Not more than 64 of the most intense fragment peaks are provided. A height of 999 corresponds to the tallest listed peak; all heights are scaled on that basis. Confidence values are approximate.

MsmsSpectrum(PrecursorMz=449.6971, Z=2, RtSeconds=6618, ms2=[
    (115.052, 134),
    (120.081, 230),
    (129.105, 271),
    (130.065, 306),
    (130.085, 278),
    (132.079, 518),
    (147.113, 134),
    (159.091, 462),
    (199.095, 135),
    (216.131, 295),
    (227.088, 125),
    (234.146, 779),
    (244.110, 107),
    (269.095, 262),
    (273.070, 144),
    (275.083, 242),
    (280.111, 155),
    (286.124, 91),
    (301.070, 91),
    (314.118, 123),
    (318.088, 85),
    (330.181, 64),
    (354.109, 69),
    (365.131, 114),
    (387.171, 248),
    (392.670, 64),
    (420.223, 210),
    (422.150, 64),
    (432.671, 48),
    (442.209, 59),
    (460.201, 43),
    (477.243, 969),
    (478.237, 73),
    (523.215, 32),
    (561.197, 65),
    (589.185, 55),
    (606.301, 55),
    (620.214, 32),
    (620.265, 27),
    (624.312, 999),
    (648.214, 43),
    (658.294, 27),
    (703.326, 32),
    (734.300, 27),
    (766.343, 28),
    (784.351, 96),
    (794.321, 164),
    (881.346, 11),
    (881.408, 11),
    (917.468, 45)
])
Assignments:
- y1 +K, 147.11
- y2 +S, 234.15
- y3 +W, 420.22
- y4 +G, 477.24
- y5 +F, 624.31
- y6 +C[Carbamidomethyl], 784.35
- y6++, 392.67
- b2 +NC[Carbamidomethyl], 275.08
- b3 +F, 422.15
- y1-NH3, 130.09
- y2-H2O, 216.13
- y5-H2O, 606.30
- y6-H2O, 766.34
- b5-NH3, 648.21
- immonium F, 120.08
- immonium W, 159.09
Best candidate: NC[Carbamidomethyl]FGWSK (prob. 0.99)
Matched intensity: 57% | Stretches of unproven order: none

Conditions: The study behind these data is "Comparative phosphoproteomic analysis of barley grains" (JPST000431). Sample conditions: organism: Hordeum vulgare; material: seed embryo; extract: phosphopeptide enrichment (HAMMOC). Peptides were produced with trypsin as the protease. Tandem mass spectra were obtained on TripleTOF 5600.